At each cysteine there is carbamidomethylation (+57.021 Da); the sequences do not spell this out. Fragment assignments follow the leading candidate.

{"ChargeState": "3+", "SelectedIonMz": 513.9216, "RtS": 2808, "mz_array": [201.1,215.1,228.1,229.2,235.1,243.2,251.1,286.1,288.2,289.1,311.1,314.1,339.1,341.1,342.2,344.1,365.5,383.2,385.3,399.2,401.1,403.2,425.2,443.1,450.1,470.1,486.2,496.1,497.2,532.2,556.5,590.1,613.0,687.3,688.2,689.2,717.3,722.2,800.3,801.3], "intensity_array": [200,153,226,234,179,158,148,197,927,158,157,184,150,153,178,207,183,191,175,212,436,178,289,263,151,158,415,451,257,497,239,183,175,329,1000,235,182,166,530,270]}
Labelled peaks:
288.2 → y2 +IR
403.2 → y3 +D
532.2 → y4 +E
688.2 → y6 +GV
401.1 → y7^2+ +I
443.1 → b5-18
689.2 → y6 iso1
What it could be:
1) SGNTTFMIGVEDIR - good
Modified residues: none; Elemental formula: C65H106N18O23S; Theoretical neutral mass: 1538.7399 Da; Precursor error: +2.0 ppm; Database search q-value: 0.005; Species: Bacillus subtilis

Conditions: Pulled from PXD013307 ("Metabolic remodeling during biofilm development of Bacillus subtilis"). Sample: Bacillus subtilis subsp. subtilis NCIB 3610 = ATCC 6051 = DSM 10. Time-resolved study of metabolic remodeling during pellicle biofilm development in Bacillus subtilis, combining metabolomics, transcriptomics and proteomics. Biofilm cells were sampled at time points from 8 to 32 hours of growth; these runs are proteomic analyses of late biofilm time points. Conditions of this sample: strain: NCIB 3610; material: pellicle biofilm cells; time: 28 h. Protein digestion was performed with trypsin. Which fragmentation method? HCD. Fragment tolerance: 0.5 m/z.